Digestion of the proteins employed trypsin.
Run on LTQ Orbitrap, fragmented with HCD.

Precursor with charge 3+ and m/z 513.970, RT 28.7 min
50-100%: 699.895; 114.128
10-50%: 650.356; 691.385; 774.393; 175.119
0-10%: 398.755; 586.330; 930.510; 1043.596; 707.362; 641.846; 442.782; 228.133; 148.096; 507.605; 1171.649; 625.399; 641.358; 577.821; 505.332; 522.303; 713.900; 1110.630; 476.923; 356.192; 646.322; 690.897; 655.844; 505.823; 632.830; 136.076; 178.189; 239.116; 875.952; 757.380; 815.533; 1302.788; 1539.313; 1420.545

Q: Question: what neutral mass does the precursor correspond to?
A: 1538.888 Da, where the mass equals 3 times (m/z − 1.00728).

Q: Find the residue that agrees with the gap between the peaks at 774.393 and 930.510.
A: For a gap of 156.117, the match is lysine (K) with dimethylation, with residue mass 156.126.

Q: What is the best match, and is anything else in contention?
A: {"[+28.0313]-LVQQLK[+28.0313]QQTQNR": "90%"}

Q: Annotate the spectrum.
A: a1 114.128, y1 175.119, VQ internal 228.133, VQQ internal 356.192, y8(2+) 522.303, y9-17(2+) 577.821, y9(2+) 586.330, y10-18(2+) 641.358, y10-17(2+) 641.846, y5 646.322, y10(2+) 650.356, y11-18(2+) 690.897, y11-17(2+) 691.385, y11(2+) 699.895, y6 774.393, y7 930.510, y8 1043.596, y9 1171.649

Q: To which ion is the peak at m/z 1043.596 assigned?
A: The ion observed at m/z 1043.596 is y8. It represents the last 8 residues (LKQQTQNR), charge 1+.

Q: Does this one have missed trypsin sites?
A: Zero missed sites.